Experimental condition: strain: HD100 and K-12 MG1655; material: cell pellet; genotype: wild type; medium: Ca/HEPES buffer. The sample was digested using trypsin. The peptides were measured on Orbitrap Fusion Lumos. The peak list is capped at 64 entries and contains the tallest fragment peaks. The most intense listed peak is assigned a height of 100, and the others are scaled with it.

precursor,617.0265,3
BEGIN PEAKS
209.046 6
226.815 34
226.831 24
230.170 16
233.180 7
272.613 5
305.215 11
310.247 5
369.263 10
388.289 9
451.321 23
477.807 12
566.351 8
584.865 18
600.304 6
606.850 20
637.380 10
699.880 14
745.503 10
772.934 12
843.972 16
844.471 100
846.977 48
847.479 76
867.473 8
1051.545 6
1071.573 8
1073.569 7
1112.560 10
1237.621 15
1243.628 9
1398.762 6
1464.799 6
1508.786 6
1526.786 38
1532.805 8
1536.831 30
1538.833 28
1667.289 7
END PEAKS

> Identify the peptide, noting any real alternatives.
(tmtpro)-K(tmtpro)GGMTEADK(tmtpro) (confidence 0.99)

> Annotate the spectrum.
* 451.321 = y1
* 606.850 = b6(2+)
* 699.880 = b8(2+)
* 305.215 = whole tag
* 369.263 = b1(2+)
* 637.380 = y3
* 1112.560 = y8
* 566.351 = y2
* 867.473 = y5
* 1398.762 = b8

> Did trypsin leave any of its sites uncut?
1 in total, after K1.

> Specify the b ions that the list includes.
b1, b6 and b8.

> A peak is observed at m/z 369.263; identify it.
m/z 369.263 = b1(2+); the first residue (K), charge 2+.

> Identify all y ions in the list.
y1, y2, y3, y5 and y8.